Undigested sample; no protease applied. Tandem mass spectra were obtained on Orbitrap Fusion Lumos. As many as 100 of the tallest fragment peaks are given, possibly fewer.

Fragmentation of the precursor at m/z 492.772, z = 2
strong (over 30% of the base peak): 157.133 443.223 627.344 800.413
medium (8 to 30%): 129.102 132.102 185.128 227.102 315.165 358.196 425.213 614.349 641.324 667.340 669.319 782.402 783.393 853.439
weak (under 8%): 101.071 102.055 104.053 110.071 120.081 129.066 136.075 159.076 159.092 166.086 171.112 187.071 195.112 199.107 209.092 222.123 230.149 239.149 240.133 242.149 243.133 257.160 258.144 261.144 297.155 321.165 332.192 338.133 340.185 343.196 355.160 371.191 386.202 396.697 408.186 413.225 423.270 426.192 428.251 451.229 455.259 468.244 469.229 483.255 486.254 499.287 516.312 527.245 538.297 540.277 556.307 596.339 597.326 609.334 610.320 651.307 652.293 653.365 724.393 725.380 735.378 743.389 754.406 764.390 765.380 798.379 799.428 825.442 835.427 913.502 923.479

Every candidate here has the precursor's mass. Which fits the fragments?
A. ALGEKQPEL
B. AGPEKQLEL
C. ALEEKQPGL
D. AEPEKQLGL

The answer is A.

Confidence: 99%
Peak identities: 101.071 (immonium Q), 102.055 (immonium E), 132.102 (y1), 157.133 (a2), 159.076 (GE-28 internal), 171.112 (LG internal), 185.128 (b2), 187.071 (GE internal), 199.107 (PE-28 internal), 209.092 (PE-18 internal), 227.102 (PE internal), 230.149 (EK-28 internal), 240.133 (EK-18 internal), 242.149 (b3), 243.133 (y2-18), 257.160 (KQ internal), 258.144 (EK internal), 261.144 (y2), 297.155 (GEK-18 internal), 315.165 (GEK internal), 340.185 (y3-18), 343.196 (a4), 355.160 (QPE internal), 358.196 (y3), 371.191 (b4), 386.202 (EKQ internal), 428.251 (LGEK internal), 443.223 (GEKQ internal), 468.244 (y4-18), 469.229 (y4-17), 483.255 (EKQP internal), 486.254 (y4), 499.287 (b5), 596.339 (y5-18), 597.326 (y5-17), 609.334 (b6-18), 610.320 (b6-17), 614.349 (y5), 627.344 (b6), 724.393 (b7), 725.380 (y6-18), 743.389 (y6), 782.402 (y7-18), 783.393 (y7-17), 800.413 (y7), 825.442 (a8), 835.427 (b8-18), 853.439 (b8), 913.502 (y8)